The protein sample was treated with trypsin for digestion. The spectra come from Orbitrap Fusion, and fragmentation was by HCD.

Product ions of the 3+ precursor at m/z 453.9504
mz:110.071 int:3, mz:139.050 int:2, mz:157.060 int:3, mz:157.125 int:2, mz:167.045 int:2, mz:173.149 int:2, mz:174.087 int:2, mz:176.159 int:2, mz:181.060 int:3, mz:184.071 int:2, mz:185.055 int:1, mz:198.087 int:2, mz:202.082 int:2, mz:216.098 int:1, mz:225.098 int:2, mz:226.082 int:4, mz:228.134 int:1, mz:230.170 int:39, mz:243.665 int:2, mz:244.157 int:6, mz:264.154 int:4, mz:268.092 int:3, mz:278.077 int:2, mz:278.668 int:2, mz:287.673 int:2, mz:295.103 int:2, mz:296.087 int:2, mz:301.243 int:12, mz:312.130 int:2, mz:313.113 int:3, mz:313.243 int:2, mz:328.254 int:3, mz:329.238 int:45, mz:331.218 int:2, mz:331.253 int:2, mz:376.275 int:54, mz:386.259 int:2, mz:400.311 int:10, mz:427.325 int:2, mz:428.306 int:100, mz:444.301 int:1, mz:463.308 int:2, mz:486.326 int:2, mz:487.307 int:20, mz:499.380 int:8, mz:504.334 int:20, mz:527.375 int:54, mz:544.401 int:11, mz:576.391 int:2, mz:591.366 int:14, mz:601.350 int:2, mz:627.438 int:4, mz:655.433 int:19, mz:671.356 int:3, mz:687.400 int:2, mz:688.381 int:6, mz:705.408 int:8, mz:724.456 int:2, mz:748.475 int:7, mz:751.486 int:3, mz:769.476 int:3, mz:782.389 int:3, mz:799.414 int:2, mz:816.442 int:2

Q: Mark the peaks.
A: 174.087 -> int. NS-CO | 184.071 -> int. NS-H2O | 198.087 -> int. SQ-H2O | 202.082 -> int. NS | 216.098 -> int. SQ | 228.134 -> int. VQ | 230.170 -> cleaved tag | 244.157 -> y2-NH3++ | 287.673 -> y3-NH3++ | 301.243 -> a1+ | 329.238 -> b1+ | 376.275 -> y1+ | 400.311 -> a2+ | 428.306 -> b2+ | 486.326 -> y2-H2O+ | 487.307 -> y2-NH3+ | 499.380 -> a3+ | 504.334 -> y2+ | 527.375 -> b3+ | 591.366 -> y3+ | 627.438 -> a4+ | 655.433 -> b4+ | 687.400 -> y4-H2O+ | 688.381 -> y4-NH3+ | 705.408 -> y4+ | 769.476 -> b5+ | 816.442 -> y5-NH3+

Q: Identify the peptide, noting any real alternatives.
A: (tmt)-VVVQNSQK(tmt)
Confidence: 99%
Other candidates: none

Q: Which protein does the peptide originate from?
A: Spectrin beta chain (beta-Spec, Q00963), residues 582 to 589.

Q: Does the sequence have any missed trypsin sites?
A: The peptide contains none.

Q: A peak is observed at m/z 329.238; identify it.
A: It is b1+ at m/z 329.238: the first residue (V), charge 1+.